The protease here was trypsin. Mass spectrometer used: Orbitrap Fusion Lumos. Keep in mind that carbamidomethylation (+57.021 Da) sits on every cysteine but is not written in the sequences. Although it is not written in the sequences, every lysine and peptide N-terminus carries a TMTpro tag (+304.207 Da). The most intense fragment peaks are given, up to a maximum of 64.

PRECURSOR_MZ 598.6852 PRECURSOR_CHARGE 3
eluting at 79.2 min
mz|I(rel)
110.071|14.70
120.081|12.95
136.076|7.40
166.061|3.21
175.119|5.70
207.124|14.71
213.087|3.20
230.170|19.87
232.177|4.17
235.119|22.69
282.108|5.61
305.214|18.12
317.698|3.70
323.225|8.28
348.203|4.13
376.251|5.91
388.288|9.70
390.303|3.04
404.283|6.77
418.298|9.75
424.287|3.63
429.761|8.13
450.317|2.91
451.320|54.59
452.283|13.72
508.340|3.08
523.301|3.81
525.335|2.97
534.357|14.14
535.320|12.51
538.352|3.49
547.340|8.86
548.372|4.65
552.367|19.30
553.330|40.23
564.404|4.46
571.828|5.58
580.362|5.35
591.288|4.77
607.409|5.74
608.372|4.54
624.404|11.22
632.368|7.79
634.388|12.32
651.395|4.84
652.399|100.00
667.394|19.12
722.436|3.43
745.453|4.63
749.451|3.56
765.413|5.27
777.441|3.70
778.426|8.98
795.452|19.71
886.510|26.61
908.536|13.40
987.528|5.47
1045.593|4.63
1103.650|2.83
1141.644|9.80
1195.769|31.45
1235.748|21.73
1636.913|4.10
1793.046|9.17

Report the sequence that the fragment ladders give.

The 3+ precursor ion, m/z 598.6852, has neutral mass 1793.034 Da.

y series, C-terminal residue first, counted from water plus a proton (19.018):
y1 451.320: +432.302 = K(+304.21)
y2 552.367: +101.047 = T
y3 667.394: +115.027 = D
y4 795.452: +128.058 = Q
y5 908.536: +113.084 = L/I
y6 1045.593: +137.057 = H
Gap from the last y ion to MH+: 748.45 = an unread stretch

b series | from N-terminus | start H+ (1.007):
b1 452.283: +451.276 = F with the terminal +304.21
b2 553.330: +101.047 = T
b3 652.399: +99.069 = V
b4 749.451: +97.052 = P
b5 886.510: +137.059 = H

So the match is FTVPHLQDTK, and its mass works out to 1793.033 Da. The mass differences alone cannot distinguish L from I.

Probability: 99%
Ion assignments: 451.320: y1, 552.367: y2, 667.394: y3, 795.452: y4, 908.536: y5, 1045.593: y6, 523.301: y6++, 571.828: y7++, 452.283: b1, 553.330: b2, 652.399: b3, 749.451: b4, 886.510: b5, 534.357: y2-H2O, 777.441: y4-H2O, 778.426: y4-NH3, 535.320: b2-H2O, 634.388: b3-H2O, 424.287: a1, 525.335: a2, 624.404: a3, 207.124: int(PH-CO), 235.119: int(PH), 348.203: int(PHL), 591.288: int(PHLQD), 110.071: Imm-H, 120.081: Imm-F, 305.214: tag ion